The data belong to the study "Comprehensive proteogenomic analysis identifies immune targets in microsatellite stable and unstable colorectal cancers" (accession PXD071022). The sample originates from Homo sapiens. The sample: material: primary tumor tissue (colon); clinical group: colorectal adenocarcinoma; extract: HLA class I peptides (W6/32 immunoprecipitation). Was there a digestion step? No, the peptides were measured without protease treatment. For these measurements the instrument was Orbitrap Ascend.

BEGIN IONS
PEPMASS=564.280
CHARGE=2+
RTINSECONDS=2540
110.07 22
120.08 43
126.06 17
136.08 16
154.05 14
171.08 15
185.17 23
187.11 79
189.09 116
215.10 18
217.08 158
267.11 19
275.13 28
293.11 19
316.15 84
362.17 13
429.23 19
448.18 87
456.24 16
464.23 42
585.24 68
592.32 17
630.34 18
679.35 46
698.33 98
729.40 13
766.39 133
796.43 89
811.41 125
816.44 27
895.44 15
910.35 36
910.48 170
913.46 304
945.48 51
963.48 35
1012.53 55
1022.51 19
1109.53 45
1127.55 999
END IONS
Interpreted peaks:
ion	m/z
y4	464.23
y5 +K	592.32
y6 +S	679.35
y7 +S	766.39
y8 +F	913.46
y9 +V	1012.53
b2 +DV	215.10
b3 +F	362.17
a2	187.11
p	1127.55
imm. F	120.08
Likeliest peptide: DVFSSKGMTR (99%)
Modified residues: none; Chemical formula: C47H78N14O16S; Calculated mass: 1126.5441 Da; Backbone bonds with an ion: 6 of 9; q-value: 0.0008; Protein match: Ras association domain-containing protein 6 (RASSF6, Q6ZTQ3); Protein positions: 122-131; Order not shown by the fragments: G7-R10
Another precursor seems to contribute: SEVILHHEY, 2+, precursor 563.78. Ions: b2 217.08, b3 316.15, b4 429.23, y3 448.18, y4 585.24, y5 698.33, y6 811.41, b7 816.44, y7 910.48, b8 945.48